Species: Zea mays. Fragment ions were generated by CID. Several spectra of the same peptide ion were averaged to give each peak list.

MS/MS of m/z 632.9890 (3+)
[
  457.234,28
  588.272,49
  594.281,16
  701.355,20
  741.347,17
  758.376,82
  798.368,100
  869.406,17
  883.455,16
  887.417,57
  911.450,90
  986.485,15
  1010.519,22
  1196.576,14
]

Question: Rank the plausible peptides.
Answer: VVHEEFGIVEGLMTTVH
Match confidence: 99%

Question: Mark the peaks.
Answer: y_4 (457.234) | y_5 (588.272) | b_5 (594.281) | y_6 (701.355) | b_6 (741.347) | y_7 (758.376) | b_7 (798.368) | y_8-H2O (869.406) | a_8 (883.455) | y_8 (887.417) | b_8 (911.450) | y_9 (986.485) | b_9 (1010.519) | b_11 (1196.576)